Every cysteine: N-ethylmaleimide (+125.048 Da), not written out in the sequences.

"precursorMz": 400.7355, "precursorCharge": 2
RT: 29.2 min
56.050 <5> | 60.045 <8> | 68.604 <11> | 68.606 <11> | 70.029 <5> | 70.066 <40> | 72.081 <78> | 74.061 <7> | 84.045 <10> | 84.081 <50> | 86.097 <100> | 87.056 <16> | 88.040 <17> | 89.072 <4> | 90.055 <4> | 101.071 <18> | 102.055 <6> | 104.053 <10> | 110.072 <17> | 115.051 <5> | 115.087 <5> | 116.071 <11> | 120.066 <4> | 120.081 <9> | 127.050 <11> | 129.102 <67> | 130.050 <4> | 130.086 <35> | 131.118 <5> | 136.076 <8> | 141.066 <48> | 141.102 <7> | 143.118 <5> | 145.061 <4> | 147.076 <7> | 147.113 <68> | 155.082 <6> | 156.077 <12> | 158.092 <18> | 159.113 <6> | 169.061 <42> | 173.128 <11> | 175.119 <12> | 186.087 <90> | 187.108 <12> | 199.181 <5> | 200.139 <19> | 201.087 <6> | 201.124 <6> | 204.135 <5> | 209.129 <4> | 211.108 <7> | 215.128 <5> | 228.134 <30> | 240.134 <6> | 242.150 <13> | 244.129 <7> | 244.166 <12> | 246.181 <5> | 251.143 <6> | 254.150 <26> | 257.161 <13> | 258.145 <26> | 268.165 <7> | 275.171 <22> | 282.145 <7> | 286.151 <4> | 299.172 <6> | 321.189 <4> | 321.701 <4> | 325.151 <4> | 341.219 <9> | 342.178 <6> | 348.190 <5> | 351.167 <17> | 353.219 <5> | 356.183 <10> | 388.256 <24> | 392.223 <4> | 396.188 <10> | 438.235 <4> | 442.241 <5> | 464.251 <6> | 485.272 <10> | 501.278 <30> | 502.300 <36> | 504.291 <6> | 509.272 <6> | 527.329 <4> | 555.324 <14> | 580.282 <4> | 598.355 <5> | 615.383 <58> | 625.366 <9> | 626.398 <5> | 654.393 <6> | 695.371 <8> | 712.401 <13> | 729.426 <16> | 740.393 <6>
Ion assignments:
147.11	y1 +K
275.17	y2 +Q
388.26	y3 +L
502.30	y4 +N
615.38	y5 +L
729.43	y6 +N
186.09	b2 +AN
299.17	b3 +L
129.10	y1-H2O
130.09	y1-NH3
257.16	y2-H2O
258.15	y2-NH3
485.27	y4-NH3
598.36	y5-NH3
712.40	y6-NH3
169.06	b2-NH3
282.15	b3-NH3
396.19	b4-NH3
509.27	b5-NH3
158.09	a2
392.22	precursor-NH3++
341.22	internal-LNL
342.18	internal-NLN
84.05	imm. Q-NH3
84.08	imm. K-NH3
86.10	imm. L/I
87.06	imm. N
101.07	imm. Q
Candidates, best first: {"ANLNLQK": "secure"}
Mods: none | Monoisotopic mass: 799.4552 Da | Matched intensity: 51% | Bonds covered: 6 of 6 | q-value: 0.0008 | Protein: Myosin-4 (unc-54, P02566) | Residues: 1898-1904 | Precursor neutral mass: 799.456 Da | Cleavage: one end was not made by the enzyme | Order taken from the database: none

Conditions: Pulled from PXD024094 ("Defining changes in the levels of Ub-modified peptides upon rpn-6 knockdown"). The sample material stems from Caenorhabditis elegans. Experimental condition: material: whole worms; genotype: wild type; time: day 5 of adulthood; extract: diGly (K-ε-GG) peptide enrichment; treatment: vector RNAi (control). Peptides were generated by digestion with trypsin. MS2 spectra: HCD, acquired on Q Exactive HF.